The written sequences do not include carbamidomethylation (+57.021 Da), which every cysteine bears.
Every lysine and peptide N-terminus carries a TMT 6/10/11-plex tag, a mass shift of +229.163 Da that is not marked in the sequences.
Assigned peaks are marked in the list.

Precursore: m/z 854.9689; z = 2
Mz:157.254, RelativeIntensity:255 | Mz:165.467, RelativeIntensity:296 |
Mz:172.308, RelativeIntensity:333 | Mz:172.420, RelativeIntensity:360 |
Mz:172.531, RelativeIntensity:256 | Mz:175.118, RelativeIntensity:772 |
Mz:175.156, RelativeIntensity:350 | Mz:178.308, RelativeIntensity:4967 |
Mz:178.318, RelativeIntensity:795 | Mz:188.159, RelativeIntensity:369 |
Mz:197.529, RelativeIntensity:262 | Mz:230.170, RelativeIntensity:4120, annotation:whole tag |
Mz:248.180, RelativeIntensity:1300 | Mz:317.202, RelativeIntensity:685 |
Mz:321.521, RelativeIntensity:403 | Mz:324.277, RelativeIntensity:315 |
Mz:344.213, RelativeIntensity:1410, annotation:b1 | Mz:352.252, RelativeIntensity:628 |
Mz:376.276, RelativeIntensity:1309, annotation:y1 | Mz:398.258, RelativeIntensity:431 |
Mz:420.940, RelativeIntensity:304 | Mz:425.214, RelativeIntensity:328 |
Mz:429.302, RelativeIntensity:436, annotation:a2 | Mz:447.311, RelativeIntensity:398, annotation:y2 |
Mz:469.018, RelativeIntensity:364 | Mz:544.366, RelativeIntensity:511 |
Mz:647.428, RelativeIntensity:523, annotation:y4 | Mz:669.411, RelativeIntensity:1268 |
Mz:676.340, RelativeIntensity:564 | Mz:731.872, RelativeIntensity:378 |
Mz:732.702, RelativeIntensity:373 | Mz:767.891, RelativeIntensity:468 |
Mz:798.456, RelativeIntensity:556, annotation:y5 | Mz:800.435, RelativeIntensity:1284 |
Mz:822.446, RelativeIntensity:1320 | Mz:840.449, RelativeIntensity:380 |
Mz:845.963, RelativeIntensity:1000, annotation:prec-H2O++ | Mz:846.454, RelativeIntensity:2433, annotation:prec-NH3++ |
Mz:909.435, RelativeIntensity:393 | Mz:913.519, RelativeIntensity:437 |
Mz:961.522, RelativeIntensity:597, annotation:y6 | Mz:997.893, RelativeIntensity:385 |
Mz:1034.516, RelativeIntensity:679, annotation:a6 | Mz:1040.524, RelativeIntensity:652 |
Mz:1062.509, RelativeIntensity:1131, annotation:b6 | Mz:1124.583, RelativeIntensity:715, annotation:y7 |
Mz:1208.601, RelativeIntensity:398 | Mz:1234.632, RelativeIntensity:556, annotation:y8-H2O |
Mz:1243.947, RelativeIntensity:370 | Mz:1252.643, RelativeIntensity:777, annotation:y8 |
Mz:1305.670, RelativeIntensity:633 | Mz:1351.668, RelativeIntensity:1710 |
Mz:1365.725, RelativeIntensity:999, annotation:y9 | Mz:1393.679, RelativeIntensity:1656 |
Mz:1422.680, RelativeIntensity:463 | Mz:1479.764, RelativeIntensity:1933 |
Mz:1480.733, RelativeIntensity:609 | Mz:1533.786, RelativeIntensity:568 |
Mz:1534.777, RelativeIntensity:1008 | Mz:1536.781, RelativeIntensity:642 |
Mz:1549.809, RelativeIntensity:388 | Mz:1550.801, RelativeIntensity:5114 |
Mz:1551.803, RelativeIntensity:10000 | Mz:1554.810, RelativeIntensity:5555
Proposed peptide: NLQYYEISAK with a sodium ion in place of a proton (+21.982 Da); the site is not settled 90%
Precursor neutral mass: 1707.923 Da

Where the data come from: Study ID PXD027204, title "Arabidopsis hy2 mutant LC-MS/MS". Sample source (organism): Arabidopsis thaliana. Conditions of this sample: strain: Col-4; material: seedlings; genotype: wild type; medium: half-strength Murashige and Skoog, 1% sucrose, agar; fraction: 5. Proteins were proteolysed with trypsin. Run on Orbitrap Fusion Lumos, fragmented with HCD.